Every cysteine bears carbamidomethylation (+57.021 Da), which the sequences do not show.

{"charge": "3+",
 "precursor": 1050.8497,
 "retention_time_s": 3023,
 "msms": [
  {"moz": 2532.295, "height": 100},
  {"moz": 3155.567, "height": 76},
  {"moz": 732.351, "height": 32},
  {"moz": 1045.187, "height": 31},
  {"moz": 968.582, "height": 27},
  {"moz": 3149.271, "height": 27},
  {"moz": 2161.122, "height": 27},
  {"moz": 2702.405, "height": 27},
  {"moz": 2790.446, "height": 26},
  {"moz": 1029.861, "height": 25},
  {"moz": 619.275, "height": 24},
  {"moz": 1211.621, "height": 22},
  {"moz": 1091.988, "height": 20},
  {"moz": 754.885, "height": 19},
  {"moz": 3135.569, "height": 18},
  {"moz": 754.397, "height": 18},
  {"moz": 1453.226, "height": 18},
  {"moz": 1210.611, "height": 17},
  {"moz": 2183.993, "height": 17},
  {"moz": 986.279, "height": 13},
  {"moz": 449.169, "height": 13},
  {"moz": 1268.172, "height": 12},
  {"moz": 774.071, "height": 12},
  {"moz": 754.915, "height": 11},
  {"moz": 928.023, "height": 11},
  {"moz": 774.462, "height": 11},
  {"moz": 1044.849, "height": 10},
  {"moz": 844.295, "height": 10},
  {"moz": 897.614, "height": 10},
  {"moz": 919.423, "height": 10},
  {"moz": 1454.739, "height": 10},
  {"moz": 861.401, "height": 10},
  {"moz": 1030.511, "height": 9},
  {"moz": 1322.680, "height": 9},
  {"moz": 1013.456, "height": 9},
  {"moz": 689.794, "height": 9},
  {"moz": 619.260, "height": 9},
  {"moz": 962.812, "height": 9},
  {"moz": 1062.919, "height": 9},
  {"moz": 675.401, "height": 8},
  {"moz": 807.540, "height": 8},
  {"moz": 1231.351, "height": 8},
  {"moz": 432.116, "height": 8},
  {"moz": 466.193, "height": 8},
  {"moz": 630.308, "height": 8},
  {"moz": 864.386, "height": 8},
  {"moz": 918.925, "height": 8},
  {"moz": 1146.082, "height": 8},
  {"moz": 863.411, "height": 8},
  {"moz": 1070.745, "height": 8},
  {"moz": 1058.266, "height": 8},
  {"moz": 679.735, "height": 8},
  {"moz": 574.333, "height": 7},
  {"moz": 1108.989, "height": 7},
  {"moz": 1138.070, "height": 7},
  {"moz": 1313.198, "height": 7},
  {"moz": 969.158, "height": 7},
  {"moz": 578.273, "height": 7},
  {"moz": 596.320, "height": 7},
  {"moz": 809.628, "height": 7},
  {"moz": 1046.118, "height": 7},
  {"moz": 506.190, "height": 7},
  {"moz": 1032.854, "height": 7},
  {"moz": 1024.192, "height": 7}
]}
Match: M(ox)VDSGIIEESAYYESLHELPLIANTIAR 85%
Elemental formula: C139H220N34O47S; Mass error: -10.1 ppm; Backbone bonds with an ion: 9 of 27; Protein match: Ketol-acid reductoisomerase (NADP(+)) (ilvC, P58256); Position in protein: 376-403; Precursor neutral mass: 3149.527 Da
Peak identities: 449.169 = b4, 506.190 = b5, 574.333 = y5, 619.275 = b6, 732.351 = b7, 861.401 = b8, 968.582 = y9, 1044.849 = prec-H2O^3, 1045.187 = prec-NH3^3, 1091.988 = b19^2, 1453.226 = b26^2, 2161.122 = y19, 2532.295 = y22, 2702.405 = y24

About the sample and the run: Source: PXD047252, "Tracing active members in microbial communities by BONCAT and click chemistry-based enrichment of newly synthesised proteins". The study covers Saccharomyces cerevisiae and Escherichia coli str. K-12 substr. W3110. Recorded for this sample: extract: newly synthesised protein eluate (amino acid-blocked streptavidin beads). Cleavage enzyme: trypsin. The measurements were made on Bruker Daltonics timsTOF series.